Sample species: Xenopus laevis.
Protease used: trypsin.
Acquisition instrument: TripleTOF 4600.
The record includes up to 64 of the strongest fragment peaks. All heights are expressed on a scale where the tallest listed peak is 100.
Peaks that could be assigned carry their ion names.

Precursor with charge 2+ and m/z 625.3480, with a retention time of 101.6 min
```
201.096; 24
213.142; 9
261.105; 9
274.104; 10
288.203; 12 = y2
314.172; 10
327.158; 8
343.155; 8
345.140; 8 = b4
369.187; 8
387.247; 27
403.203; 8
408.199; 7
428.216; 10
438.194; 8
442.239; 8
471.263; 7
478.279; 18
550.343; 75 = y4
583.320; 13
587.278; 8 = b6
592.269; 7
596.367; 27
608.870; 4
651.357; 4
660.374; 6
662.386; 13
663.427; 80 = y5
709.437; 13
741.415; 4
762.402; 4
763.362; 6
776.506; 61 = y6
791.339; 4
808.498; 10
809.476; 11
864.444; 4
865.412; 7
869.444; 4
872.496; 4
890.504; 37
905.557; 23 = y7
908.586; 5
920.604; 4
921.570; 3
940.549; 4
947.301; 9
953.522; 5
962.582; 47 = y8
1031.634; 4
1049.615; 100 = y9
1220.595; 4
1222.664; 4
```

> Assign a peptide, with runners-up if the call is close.
AESGEIIYVLR (confidence 99%)

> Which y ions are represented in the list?
y2, y4, y5, y6, y7, y8 and y9.

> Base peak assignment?
m/z 1049.615 = y9; the last 9 residues (SGEIIYVLR), charge 1+.